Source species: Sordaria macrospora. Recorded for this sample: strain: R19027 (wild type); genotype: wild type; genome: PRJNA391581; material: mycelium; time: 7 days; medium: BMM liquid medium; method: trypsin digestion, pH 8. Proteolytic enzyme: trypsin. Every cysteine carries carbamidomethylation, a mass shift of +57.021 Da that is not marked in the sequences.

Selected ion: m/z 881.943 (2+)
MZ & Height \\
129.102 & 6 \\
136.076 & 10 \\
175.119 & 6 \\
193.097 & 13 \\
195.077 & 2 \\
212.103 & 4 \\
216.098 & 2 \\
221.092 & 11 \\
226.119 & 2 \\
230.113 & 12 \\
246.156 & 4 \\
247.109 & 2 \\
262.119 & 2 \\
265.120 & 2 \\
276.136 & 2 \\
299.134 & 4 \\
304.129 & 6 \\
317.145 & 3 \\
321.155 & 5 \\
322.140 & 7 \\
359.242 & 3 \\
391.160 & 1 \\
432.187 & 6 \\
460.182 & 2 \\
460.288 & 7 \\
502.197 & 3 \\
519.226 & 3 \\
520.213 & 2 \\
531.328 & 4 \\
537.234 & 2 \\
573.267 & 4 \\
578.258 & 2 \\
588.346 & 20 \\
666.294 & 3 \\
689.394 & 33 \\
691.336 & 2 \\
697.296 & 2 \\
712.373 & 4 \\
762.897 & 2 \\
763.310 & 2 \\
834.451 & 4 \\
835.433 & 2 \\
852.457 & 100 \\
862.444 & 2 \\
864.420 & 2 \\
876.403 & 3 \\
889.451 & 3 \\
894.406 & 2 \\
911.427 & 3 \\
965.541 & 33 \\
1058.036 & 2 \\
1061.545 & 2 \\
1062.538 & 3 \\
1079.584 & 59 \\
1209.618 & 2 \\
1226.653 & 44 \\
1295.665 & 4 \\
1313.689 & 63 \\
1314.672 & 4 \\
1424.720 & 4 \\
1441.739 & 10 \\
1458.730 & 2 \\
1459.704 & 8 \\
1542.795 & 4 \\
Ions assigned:
y8 852.46
y12 1313.69
y10 1079.58
y11 1226.65
y9 965.54
y7 689.39
y6 588.35
a2 193.10
int. TQ 230.11
b2 221.09
immonium Y 136.08
y13 1441.74
b3 322.14
y4 460.29
y1 175.12
b3-H2O 304.13
b4-H2O 432.19
y2 246.16
y14 1542.80
y12-H2O 1295.67
y5 531.33
int. TQS-H2O 299.13
y13-H2O++ 712.37
y13-NH3 1424.72
y8-H2O 834.45
int. TQ-H2O 212.10
y3 359.24
b8 911.43
int. TQS 317.15
b6-H2O 666.29
b8-NH3 894.41
int. QS 216.10
int. YT 265.12
y14-H2O++ 762.90
b5 537.23
int. FN 262.12
y11-NH3 1209.62
y8-NH3 835.43
int. YT-H2O 247.11
Sequence: GYTQSFNIYTGATLAR
Est. probability: 0.99
Modifications: none | Calculated monoisotopic mass: 1761.8686 Da | Intensity explained: 88% | Bonds covered: 14 of 15 | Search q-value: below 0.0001 | Taxon: Sordaria macrospora | Neutral mass: 1761.871 Da